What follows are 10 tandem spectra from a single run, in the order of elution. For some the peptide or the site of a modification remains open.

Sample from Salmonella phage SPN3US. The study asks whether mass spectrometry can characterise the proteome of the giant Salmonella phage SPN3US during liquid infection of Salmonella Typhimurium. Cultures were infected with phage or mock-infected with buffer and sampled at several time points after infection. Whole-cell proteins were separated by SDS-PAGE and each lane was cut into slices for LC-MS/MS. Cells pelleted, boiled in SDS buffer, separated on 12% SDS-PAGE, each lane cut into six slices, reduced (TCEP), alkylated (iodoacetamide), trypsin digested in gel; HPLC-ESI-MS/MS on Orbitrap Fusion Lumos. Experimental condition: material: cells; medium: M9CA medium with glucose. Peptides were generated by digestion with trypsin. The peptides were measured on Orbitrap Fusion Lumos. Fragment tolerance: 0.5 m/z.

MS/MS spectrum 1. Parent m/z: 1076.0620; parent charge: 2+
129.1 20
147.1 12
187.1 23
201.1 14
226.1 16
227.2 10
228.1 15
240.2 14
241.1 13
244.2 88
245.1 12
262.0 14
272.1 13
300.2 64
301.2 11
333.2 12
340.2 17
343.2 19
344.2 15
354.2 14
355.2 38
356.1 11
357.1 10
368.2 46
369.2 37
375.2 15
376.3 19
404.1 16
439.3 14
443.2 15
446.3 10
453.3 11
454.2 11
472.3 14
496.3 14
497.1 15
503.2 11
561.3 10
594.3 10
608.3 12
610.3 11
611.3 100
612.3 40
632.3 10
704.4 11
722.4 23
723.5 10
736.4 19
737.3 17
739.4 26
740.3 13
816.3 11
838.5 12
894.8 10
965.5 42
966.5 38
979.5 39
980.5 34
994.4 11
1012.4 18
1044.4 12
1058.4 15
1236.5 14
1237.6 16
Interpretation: GEILGGM[+15.9949]AAVE[+14.0157]QPEKPAAQPK - 45%; or GEILGGM[+15.9949]AAVEQPE[+14.0157]KPAAQPK - 45%
The fragments leave the site open.
Ions assigned for the first candidate: y6 = 611.3, y2 = 244.2, b3 = 300.2, y9 = 965.5, y6 13C = 612.3, y3-NH3 = 355.2, y7 = 739.4, b2 = 187.1, y1-H2O = 129.1, y2-H2O = 226.1, b11 = 1058.4, y4 = 443.2, y11 = 1236.5, y5-H2O = 496.3, y3-H2O = 354.2, y7 13C = 740.3, a3 = 272.1, y1 = 147.1, b9 = 816.3, y3-NH3 13C = 356.1, y6-NH3 = 594.3

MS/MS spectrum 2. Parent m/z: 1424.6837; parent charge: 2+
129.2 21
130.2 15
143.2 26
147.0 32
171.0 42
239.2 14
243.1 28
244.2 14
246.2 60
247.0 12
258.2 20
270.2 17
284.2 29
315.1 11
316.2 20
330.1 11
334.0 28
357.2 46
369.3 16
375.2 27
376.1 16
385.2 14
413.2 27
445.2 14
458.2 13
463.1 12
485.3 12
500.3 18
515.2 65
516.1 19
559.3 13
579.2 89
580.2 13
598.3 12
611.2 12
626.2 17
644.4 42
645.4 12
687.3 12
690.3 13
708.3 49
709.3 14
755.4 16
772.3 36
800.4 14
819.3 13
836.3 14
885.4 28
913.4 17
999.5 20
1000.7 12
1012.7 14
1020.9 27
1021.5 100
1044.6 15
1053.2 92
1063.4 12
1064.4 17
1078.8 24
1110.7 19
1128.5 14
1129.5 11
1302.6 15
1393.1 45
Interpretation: AVIESEN[+0.9840]SAERDQLLENLQEGM[+15.9949]EVK - 90%
Modifications: deamidation on N7 and oxidation on M22
Molecular formula: C117H194N32O48S
Calculated mass: 2847.3444 Da
Ions assigned: y18++ = 1053.2, y5 = 579.2, y2 = 246.2, y6 = 708.3, b2 = 171.0, b14++ = 772.3, y1 = 147.0, b3 = 284.2, b9-NH3 = 885.4, b4 = 413.2, y3 = 375.2, y19++ = 1110.7, b5 = 500.3, b12 = 1302.6, y7 = 836.3, a4 = 385.2, y6 13C = 709.3, y5 13C = 580.2, y7-NH3 = 819.3, y6-H2O = 690.3, y9 = 1063.4, b6-H2O = 611.2

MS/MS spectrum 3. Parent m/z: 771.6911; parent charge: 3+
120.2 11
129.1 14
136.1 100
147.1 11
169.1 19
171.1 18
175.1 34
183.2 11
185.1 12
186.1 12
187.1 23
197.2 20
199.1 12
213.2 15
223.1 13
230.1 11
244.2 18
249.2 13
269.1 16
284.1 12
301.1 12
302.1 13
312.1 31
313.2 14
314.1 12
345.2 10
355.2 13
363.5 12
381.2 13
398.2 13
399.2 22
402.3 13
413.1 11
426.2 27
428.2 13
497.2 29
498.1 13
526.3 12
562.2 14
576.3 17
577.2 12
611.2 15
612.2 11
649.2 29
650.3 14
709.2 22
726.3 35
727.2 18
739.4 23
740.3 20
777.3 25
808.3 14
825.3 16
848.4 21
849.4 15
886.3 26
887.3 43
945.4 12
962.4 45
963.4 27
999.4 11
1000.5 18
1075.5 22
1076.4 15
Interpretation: [+26.0157]-LGDNANDVYSYLNAQSYSHR - 85%
Modifications: an acetaldehyde adduct on the N-terminus
Calculated mass: 2312.0458 Da
Ions assigned: Y immonium = 136.1, y8 = 962.4, b7 = 726.3, y1 = 175.1, y2 or b3 = 312.1, y5 = 649.2, b5 = 497.2, y8 13C = 963.4, b4 = 426.2, y6 = 777.3, y3 = 399.2, b7-NH3 = 709.2, y9 or b10 = 1075.5, y7 = 848.4, b2 = 197.2, a2 = 169.1, b7 13C = 727.2, b8 = 825.3, b6 = 611.2, b8-NH3 = 808.3, y4 = 562.2, y5 13C = 650.3, b5 13C = 498.1, y3-H2O = 381.2, a3 = 284.1, y8-NH3 = 945.4

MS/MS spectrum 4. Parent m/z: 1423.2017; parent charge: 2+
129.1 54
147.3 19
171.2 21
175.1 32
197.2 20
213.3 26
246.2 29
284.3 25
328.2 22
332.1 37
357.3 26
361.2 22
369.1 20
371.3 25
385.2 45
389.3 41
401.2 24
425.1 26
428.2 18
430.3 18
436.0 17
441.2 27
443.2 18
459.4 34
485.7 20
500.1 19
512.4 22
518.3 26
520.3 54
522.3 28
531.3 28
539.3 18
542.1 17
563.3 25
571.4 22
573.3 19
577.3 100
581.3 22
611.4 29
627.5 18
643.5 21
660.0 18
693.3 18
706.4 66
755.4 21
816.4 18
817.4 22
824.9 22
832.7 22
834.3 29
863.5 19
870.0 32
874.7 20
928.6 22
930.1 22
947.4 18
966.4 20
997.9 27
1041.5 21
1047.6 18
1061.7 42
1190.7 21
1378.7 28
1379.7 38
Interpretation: AVIESENSAERDQLLENLQEGME[+14.0157]VK - 85%
Modifications: methylation on E23
Molecular formula: C118H197N33O46S
Calculated mass: 2844.3811 Da
Ions assigned: y5 = 577.3, y6 = 706.4, y1-H2O = 129.1, y4 = 520.3, a4 = 385.2, y9 or b19-H2O++ = 1061.7, y3 = 389.3, y2 = 246.2, b6-H2O = 611.4, y7 = 834.3, b3 = 284.3, y3-H2O = 371.3, y7-NH3 = 817.4, b2 = 171.2, y1 = 147.3, y8 = 947.4, y7-H2O = 816.4

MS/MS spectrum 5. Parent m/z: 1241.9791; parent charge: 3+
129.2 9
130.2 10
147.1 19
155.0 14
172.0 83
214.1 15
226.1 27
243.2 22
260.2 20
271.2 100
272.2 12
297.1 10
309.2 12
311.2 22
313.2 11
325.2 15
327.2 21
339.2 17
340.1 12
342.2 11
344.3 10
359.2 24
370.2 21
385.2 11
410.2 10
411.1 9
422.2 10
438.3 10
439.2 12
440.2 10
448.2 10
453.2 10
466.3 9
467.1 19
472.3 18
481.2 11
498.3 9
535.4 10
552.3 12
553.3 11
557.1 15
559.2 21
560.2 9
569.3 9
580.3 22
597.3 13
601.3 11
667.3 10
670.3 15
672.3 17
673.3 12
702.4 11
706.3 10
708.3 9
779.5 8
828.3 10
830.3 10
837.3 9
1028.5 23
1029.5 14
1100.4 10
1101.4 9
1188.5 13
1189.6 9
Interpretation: GNVVNLSLGFS[-18.0106]HPVDHQLPAGITAEC[+57.0215]PTQTEIVLK - 20%; or GNVVNLSLGFSHPVD[-18.0106]HQLPAGITAEC[+57.0215]PTQTEIVLK - 10%
The fragments leave the site open.
Ions assigned for the first candidate: b3 = 271.2, b2 = 172.0, y3 = 359.2, y9 = 1028.5, y2-NH3 or a3 = 243.2, b6-NH3 = 580.3, b4 = 370.2, y2 = 260.2, b5-NH3 = 467.1, y1 = 147.1, y4 = 472.3, b2-NH3 = 155.0, y9 13C = 1029.5, b6 = 597.3, y10 = 1188.5, y5 = 601.3, y6 = 702.4, b16++ = 828.3, b7-NH3 = 667.3, a6 = 569.3, y8++ or b5-H2O = 466.3, b8-H2O or b23+++ = 779.5

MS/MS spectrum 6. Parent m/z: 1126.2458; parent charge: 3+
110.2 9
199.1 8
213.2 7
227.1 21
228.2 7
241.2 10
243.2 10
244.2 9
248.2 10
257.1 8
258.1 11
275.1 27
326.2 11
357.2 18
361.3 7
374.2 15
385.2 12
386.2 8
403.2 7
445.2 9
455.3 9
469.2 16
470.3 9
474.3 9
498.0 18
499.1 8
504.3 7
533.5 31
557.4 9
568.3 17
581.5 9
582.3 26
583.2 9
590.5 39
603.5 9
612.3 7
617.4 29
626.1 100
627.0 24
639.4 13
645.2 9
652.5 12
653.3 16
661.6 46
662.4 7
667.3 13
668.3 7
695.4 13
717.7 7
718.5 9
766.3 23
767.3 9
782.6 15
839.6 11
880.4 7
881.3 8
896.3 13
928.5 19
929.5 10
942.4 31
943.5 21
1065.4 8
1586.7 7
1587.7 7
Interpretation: unknown

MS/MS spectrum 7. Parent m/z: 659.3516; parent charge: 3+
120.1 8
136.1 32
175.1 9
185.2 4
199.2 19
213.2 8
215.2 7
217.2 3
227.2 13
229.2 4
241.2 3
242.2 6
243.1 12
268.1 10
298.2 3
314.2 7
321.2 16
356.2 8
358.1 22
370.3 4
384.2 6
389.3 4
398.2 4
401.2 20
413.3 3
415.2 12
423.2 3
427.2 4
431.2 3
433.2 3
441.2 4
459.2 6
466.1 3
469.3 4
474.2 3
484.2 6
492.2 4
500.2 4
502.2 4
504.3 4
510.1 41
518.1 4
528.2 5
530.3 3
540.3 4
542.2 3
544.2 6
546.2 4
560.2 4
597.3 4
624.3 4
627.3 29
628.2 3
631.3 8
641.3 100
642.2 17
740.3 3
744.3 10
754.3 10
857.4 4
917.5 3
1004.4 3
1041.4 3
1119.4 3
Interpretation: not identified

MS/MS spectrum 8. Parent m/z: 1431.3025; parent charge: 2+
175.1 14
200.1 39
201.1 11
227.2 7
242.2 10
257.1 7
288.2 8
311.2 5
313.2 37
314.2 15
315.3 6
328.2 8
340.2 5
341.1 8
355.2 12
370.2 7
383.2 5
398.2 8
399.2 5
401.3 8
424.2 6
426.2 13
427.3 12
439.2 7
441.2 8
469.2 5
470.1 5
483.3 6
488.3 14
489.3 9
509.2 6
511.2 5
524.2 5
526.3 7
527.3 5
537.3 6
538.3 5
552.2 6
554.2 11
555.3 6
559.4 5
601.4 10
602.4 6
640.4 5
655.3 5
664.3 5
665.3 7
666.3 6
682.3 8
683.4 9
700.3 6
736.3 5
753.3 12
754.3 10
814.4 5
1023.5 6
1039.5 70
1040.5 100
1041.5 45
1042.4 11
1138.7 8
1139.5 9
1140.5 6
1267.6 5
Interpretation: AQILQQAGTSVLAQANQVPQ[+0.9840]NVLSLLR - 30%; or AQILQ[+0.9840]QAGTSVLAQANQVPQNVLSLLR - 15%; or AQILQQAGTSVLAQANQ[+0.9840]VPQNVLSLLR - 15%; or AQILQQAGTSVLAQANQVPQN[+0.9840]VLSLLR - 15%
The fragments leave the site open.
Ions assigned for the first candidate: y9 = 1040.5, y9 13C = 1041.5, b2 = 200.1, b3 = 313.2, y4 = 488.3, y1 = 175.1, b4 = 426.2, b7 = 753.3, b5 = 554.2, y5 = 601.4, y10 = 1139.5, y6-NH3 = 683.4, y2 = 288.2, a4 = 398.2, b6 = 682.3, y3 = 401.3, b6-NH3 = 665.3, a5 = 526.3, y10 13C = 1140.5, y6 = 700.3, y9-NH3 = 1023.5, b5-NH3 = 537.3, y11 = 1267.6, y3-H2O = 383.2, b7-NH3 = 736.3, b6-H2O = 664.3, y7 = 814.4

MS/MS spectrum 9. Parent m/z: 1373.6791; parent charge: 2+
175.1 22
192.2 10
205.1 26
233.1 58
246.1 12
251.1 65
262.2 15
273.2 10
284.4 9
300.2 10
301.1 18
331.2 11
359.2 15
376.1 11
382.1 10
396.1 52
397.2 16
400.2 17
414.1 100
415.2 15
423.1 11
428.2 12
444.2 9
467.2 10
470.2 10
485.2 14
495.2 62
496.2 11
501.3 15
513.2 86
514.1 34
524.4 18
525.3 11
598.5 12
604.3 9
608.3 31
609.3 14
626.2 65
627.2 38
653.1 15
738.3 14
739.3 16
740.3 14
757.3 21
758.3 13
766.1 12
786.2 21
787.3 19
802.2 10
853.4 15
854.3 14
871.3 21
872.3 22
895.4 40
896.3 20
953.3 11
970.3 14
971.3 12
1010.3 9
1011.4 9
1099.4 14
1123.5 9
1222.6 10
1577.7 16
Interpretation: [+42.0106]-AHYVLMNVEAPQEVIDELETTFR - 85%
Modifications: acetylation on the N-terminus
Molecular formula: C122H188N30O40S
Calculated mass: 2745.3320 Da
Ions assigned: b3 = 414.1, b4 = 513.2, b5 = 626.2, b2 = 251.1, b4-H2O = 495.2, b2-H2O = 233.1, b3-H2O = 396.1, y7 = 895.4, b4 13C = 514.1, b5-H2O = 608.3, y1 = 175.1, b7 = 871.3, b6 = 757.3, y7 13C = 896.3, y4 = 524.4, b3-H2O 13C = 397.2, b6-H2O = 739.3, b3 13C = 415.2, b7-H2O = 853.4, b5-H2O 13C = 609.3, a4 = 485.2, b9 = 1099.4, b6 13C = 758.3, b4-H2O 13C = 496.2, y3 = 423.1, y10 = 1222.6, y9 = 1123.5, y8 = 1010.3

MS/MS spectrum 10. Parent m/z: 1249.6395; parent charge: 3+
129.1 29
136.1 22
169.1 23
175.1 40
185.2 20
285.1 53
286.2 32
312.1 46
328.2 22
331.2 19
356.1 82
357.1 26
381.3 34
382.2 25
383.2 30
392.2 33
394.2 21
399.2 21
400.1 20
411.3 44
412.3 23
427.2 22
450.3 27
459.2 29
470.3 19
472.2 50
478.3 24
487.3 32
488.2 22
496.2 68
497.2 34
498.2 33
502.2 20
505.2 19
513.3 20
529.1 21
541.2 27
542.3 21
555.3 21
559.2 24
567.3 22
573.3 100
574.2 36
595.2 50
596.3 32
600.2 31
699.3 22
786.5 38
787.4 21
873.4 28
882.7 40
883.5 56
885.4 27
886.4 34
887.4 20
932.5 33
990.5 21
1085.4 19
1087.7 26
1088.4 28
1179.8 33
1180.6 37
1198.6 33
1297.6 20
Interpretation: none found